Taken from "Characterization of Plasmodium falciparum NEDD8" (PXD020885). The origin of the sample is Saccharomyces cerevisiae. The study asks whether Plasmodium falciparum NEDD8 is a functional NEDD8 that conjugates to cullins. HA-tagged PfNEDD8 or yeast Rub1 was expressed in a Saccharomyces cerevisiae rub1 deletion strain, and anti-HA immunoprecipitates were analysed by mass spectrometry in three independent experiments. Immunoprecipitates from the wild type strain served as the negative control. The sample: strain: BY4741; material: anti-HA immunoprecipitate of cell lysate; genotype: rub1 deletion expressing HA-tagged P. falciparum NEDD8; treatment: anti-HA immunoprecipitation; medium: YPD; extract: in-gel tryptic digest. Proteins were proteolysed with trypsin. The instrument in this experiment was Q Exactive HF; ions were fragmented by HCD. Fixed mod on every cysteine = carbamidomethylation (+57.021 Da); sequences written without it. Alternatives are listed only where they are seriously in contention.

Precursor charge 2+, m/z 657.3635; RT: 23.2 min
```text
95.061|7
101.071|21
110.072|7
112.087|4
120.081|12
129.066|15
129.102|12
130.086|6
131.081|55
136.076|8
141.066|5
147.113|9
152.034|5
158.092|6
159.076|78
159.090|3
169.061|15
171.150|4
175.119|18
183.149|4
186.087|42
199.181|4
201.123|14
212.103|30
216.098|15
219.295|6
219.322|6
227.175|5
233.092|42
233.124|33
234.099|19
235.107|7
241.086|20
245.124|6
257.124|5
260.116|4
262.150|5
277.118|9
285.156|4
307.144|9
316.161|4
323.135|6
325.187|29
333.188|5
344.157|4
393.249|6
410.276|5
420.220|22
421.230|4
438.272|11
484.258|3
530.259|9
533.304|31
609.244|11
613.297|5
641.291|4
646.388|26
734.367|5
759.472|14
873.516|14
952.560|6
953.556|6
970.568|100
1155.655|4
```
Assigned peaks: y1 +R at 175.119 | y2 +S at 262.150 | y3 +A at 333.188 | y4 +S at 420.220 | y5 +L at 533.304 | y6 +L at 646.388 | y7 +L at 759.472 | y8 +N at 873.516 | y9 +P at 970.568 | y11 +GQ at 1155.655 | b2 +SA at 159.076 | b3 +G at 216.098 | b4 +Q at 344.157 | y1-NH3 at 158.092 | y2-NH3 at 245.124 | y3-NH3 at 316.161 | y9-H2O at 952.560 | b2-H2O at 141.066 | a2 at 131.081 | AG internal at 129.066 | GQ internal at 186.087 | LL-CO internal at 199.181 | LS internal at 201.123 | PN internal at 212.103 | LL internal at 227.175 | AGQ internal at 257.124 | PNL internal at 325.187 | PNLL internal at 438.272 | Q immonium at 101.071 | R-NH3 immonium at 112.087 | y9-H2O 13C at 953.556
Proposed peptide: SAGQPNLLLSASR
Conf.: near certain, 99%
Could also be: none in contention
Mods: none | Calculated monoisotopic mass: 1312.7099 Da | Precursor mass error: +1.9 ppm | Matched intensity: 66% | Bond coverage: 11 of 12 | Protein's organism: Saccharomyces cerevisiae